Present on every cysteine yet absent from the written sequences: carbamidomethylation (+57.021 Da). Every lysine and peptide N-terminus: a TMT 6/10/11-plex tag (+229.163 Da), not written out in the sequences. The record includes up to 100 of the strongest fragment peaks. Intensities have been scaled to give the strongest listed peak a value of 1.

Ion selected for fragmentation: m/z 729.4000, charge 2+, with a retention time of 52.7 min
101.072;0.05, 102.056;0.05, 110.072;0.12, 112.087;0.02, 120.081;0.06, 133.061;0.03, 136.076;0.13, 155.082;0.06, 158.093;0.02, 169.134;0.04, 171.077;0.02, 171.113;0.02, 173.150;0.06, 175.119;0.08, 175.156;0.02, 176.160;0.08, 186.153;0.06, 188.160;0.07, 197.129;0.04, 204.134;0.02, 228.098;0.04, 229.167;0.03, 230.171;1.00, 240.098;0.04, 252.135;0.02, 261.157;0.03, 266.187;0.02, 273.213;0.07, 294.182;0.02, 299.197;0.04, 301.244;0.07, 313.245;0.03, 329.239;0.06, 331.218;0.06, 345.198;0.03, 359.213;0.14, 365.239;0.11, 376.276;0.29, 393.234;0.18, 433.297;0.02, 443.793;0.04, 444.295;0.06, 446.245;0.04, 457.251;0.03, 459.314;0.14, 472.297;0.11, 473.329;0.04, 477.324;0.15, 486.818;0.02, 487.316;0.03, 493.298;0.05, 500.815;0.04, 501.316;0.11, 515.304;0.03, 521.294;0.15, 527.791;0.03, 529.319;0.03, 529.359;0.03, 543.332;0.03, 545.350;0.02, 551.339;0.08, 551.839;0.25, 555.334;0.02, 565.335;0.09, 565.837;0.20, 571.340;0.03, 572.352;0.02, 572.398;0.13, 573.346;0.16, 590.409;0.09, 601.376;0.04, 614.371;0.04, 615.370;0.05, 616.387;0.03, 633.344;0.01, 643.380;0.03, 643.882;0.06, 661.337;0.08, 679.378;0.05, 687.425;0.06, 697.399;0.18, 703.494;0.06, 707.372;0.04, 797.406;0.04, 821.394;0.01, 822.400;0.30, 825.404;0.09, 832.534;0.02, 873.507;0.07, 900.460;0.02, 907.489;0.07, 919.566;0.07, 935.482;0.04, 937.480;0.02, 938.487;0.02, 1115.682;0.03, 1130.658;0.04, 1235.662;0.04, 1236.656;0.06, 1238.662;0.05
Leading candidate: YQWDIM[+15.9949]K (confidence 98%)
Modified residues: oxidation on M6 | Elemental formula: C62[13C]8H106N12[15N]2O17S | Share of listed intensity explained: 42% | Bonds covered: 6 of 6 | Stretches of unproven order: none
Annotated peaks: 101.072 imm(Q); 136.076 imm(Y); 230.171 tag ion; 365.239 a1; 376.276 y1; 393.234 b1; 459.314 y2-CH4SO; 493.298 a2; 521.294 b2; 572.398 y3-CH4SO; 679.378 a3; 687.425 y4-CH4SO; 697.399 prec-CH4SO++; 707.372 b3; 822.400 b4; 873.507 y5-CH4SO; 907.489 a5; 935.482 b5

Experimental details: Sample origin: Mus musculus. Sample conditions: material: skeletal muscle. Cleavage enzyme: trypsin. Data acquired on Q Exactive HF.